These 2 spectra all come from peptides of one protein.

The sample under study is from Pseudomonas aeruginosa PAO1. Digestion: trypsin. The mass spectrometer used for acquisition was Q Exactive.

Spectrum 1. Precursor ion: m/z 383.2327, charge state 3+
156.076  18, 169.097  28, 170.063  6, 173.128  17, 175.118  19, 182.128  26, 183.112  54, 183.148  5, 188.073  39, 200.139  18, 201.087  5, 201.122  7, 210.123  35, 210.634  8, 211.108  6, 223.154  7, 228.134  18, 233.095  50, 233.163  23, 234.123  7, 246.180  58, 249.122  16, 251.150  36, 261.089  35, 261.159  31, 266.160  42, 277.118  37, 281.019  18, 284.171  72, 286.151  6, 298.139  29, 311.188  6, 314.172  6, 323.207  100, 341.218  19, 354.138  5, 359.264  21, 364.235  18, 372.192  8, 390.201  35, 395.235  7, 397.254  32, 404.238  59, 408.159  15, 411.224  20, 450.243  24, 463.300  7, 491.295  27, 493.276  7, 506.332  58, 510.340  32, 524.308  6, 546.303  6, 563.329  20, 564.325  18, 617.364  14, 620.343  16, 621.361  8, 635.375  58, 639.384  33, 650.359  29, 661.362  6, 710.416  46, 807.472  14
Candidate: QVLPAELLHK, probability 99%
Assigned peaks:
y2 284.171
y3 397.254
y4 510.340
y5 639.384
y6 710.416
y7 807.472
y7^2 404.238
b2 228.134
b3 341.218
y2-18 266.160
y5-18 621.361
y5-18^2 311.188
y7-18^2 395.235
b2-18 210.123
b2-17 211.108
b3-18 323.207
b5-18 491.295
b6-18 620.343
a2 200.139
int(PAE) 298.139
int(AEL) 314.172
int(LLH) 364.235
int(LPAE) 411.224
int(ELLH) 493.276
int(PAELL) 524.308
int(PAELLH) 661.362

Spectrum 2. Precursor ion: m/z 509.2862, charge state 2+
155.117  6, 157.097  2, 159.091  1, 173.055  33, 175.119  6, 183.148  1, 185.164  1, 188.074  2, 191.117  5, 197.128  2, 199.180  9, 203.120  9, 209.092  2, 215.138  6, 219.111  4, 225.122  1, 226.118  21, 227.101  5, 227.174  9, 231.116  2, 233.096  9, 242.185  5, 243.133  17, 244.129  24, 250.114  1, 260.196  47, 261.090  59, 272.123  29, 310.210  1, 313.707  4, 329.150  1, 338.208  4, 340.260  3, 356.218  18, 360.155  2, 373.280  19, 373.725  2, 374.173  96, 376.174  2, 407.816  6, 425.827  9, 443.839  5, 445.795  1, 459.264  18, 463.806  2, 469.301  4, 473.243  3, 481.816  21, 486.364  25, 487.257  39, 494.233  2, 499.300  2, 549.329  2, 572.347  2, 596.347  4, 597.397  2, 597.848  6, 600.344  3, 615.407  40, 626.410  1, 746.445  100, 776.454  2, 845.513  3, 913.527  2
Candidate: DGVMELIIK, probability 99%
Assigned peaks:
y2 260.196
y3 373.280
y4 486.364
y5 615.407
y6 746.445
y6^2 373.725
y7 845.513
b2 173.055
b3 272.123
y2-18 242.185
y5-18 597.397
a3 244.129
int(GV) 157.097
int(LI-28) 199.180
int(VM-28) 203.120
int(EL-28) 215.138
int(EL-18) 225.122
int(LI) 227.174
int(VM) 231.116
int(ME-28) 233.096
int(EL) 243.133
int(ME) 261.090
int(ELI-18) 338.208
int(LII) 340.260
int(ELI) 356.218
int(VME) 360.155
int(MEL) 374.173
int(ELII) 469.301
int(VMEL) 473.243
int(MELI) 487.257

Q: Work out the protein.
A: S-adenosylmethionine synthase (metK, Q9I5Z0).

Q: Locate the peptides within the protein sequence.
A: DGVMELIIK (202-210), QVLPAELLHK (211-220).

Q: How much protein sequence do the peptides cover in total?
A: 19 of 396 amino acid residues (5%).